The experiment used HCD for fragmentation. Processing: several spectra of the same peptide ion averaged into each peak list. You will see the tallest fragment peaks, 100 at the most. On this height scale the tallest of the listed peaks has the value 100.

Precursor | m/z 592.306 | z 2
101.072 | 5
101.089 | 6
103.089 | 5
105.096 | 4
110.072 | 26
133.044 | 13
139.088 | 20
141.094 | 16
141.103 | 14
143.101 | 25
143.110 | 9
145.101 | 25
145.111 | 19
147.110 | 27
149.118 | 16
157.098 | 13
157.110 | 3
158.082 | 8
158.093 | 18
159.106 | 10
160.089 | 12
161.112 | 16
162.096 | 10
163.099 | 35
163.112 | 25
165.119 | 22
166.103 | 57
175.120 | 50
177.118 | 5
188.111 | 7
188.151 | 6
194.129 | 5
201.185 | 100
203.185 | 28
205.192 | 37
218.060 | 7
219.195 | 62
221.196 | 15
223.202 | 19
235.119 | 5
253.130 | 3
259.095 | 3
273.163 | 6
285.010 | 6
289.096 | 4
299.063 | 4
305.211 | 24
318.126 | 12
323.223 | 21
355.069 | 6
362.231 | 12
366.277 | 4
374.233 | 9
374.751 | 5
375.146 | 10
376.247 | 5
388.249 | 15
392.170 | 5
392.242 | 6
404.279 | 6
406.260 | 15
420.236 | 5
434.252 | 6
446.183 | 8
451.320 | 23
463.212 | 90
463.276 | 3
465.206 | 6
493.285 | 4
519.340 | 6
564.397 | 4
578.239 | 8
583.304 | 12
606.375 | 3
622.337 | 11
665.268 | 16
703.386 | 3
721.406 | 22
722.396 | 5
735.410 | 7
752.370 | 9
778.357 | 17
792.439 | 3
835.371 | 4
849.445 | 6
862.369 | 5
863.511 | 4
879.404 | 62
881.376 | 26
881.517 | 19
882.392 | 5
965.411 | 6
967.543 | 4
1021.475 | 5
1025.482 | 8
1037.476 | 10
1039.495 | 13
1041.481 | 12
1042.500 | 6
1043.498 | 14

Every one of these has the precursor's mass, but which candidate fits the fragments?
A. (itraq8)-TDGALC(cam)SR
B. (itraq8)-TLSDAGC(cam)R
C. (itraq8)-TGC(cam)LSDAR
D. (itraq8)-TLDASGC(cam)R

B, which is (itraq8)-TLSDAGC(cam)R. Series b and y, matched ions: 3 for A, 12 for B, 4 for C and 8 for D.

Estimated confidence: confident
Fragment matches: 133.044 immonium C(cam), 157.110 y1-H2O, 158.093 y1-NH3, 175.120 y1, 289.096 int AGC(cam), 305.211 cleaved tag, 318.126 y2-NH3, 375.146 y3-NH3, 392.170 y3, 406.260 b1, 446.183 y4-NH3, 463.212 y4, 519.340 b2, 578.239 y5, 583.304 precursor-H2O++, 606.375 b3, 665.268 y6, 703.386 b4-H2O, 721.406 b4, 778.357 y7, 792.439 b5, 849.445 b6